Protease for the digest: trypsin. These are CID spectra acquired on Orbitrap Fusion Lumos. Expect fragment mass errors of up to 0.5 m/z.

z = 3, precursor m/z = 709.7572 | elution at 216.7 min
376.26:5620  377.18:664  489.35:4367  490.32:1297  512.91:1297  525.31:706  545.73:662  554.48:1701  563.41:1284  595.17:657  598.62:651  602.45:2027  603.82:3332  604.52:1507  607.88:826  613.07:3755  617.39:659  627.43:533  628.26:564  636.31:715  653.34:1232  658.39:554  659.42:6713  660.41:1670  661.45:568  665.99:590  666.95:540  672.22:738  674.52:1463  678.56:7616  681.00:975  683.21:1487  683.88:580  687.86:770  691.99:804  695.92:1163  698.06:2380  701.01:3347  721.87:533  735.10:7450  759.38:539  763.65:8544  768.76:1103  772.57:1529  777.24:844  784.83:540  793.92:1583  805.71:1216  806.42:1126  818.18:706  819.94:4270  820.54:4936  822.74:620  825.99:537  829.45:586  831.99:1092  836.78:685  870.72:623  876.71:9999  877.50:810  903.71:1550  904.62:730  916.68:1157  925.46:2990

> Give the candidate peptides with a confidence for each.
(tmt)-SALSGHLETVMLGLLK(tmt)
Conf.: 99%

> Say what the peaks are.
376.26  y1
377.18  y1 13C
489.35  y2
490.32  y2 13C
512.91  b8²⁺
554.48  b9-H2O²⁺
563.41  b9²⁺
602.45  y3
603.82  b10-H2O²⁺
607.88  y9-H2O²⁺
613.07  b10²⁺
627.43  b5-H2O
659.42  y4
660.41  y4 13C
678.56  b11²⁺
735.10  b12²⁺
763.65  b13²⁺
772.57  y5
819.94  b14²⁺
870.72  y14²⁺
876.71  b15²⁺
903.71  y6
904.62  y6 13C